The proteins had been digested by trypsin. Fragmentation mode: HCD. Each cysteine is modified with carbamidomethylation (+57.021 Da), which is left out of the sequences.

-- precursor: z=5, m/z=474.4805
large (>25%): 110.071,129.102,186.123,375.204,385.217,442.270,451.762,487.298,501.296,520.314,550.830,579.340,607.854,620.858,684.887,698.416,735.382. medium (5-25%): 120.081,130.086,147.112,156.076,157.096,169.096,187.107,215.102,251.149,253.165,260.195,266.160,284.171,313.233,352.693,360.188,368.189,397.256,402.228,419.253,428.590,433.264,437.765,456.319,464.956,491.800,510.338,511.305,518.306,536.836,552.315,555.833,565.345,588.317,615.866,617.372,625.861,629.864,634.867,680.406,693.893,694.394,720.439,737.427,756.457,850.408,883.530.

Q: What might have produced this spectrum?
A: IRDYRVVVVGTAGVGKSTLLHK [very high, 99%]

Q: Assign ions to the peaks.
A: 110.071 Imm-H; 129.102 y1-H2O; 130.086 y1-NH3; 147.112 y1; 157.096 VG internal; 186.123 GK internal; 251.149 LH internal; 253.165 b2-NH3; 266.160 y2-H2O; 284.171 y2; 352.693 b5++; 368.189 b3-NH3; 385.217 b3; 397.256 y3; 402.228 b6++; 433.264 y8-H2O++; 442.270 y8++; 451.762 b7++; 491.800 y9++; 501.296 b8++; 510.338 y4; 511.305 y10-H2O++; 518.306 YRVV internal; 520.314 y10++; 550.830 b9++; 555.833 y11++; 579.340 b10++; 620.858 b11-H2O++; 625.861 y13-H2O++; 629.864 b11++; 634.867 y13++; 680.406 y6-H2O; 684.887 b13-H2O++; 693.893 b13++; 694.394 b13++ isotope; 698.416 y6; 883.530 y8

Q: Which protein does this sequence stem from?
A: GTP-binding protein Di-Ras3 (DIRAS3, O95661), residues 35 to 56.

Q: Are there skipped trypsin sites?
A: Missed sites: 3, after R2, R5 and K16.

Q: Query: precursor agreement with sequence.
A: Calculation gives m/z 474.4823, hence an error of -3.8 ppm.